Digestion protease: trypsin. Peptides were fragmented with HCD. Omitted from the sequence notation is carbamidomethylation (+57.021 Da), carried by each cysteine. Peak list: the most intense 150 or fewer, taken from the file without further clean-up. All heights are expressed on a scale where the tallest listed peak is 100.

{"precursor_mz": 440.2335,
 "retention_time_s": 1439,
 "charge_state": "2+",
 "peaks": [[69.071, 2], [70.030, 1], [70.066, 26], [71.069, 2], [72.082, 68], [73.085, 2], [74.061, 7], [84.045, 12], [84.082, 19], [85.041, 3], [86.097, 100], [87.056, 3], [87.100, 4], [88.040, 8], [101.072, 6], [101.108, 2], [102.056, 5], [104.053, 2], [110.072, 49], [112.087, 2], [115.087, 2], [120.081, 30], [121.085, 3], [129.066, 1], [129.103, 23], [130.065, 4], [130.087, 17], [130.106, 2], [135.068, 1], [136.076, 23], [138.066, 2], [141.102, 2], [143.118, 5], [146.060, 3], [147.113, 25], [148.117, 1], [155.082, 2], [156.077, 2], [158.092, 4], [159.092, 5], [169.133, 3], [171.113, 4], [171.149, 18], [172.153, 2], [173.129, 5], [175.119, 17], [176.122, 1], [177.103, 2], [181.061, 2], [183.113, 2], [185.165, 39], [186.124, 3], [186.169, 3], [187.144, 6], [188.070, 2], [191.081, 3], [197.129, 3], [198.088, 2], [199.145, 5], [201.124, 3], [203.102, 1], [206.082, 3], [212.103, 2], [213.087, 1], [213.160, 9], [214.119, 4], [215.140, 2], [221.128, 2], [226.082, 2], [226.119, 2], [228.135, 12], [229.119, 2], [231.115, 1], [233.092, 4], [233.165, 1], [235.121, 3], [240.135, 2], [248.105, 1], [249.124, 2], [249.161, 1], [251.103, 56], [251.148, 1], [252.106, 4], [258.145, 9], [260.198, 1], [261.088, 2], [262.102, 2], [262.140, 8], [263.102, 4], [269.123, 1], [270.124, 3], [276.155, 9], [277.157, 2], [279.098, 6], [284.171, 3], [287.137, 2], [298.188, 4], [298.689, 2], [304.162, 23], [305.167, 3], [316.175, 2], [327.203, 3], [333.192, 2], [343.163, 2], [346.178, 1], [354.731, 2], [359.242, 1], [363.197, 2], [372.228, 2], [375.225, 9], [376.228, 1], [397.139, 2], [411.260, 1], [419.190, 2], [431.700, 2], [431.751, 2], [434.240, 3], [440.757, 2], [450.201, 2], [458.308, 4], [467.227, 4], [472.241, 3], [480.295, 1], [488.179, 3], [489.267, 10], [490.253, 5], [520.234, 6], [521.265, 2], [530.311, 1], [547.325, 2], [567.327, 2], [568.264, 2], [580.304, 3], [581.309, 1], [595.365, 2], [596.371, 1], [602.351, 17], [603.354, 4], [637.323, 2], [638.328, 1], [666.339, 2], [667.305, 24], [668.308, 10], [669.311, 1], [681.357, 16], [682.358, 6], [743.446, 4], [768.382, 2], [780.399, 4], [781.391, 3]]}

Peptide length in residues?
7 amino acid residues.

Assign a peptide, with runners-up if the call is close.
VIFTDER
Confidence: 99%

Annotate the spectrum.
72.082  imm. V
73.085  imm. V isotope
74.061  imm. T
84.045  imm. E-H2O
86.097  imm. L/I
87.100  imm. L/I isotope
88.040  imm. D
102.056  imm. E
112.087  imm. R-NH3
120.081  imm. F
121.085  imm. F isotope
158.092  y1-NH3
175.119  y1
176.122  y1 isotope
185.165  a2
186.169  a2 isotope
213.160  b2
287.137  y2-NH3
304.162  y2
305.167  y2 isotope
419.190  y3
520.234  y4
667.305  y5
668.308  y5 isotope
669.311  y5 2nd isotope

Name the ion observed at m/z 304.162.
You are looking at y2 at m/z 304.162, which corresponds to the last 2 residues (ER), charge 1+.

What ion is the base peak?
At m/z 86.097 the ion is imm. L/I, which denotes the immonium ion of leucine or isoleucine.

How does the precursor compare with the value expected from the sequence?
The calculated value is m/z 440.2322, and the resulting error is +3.0 ppm.

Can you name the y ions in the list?
y1, y2, y3, y4 and y5.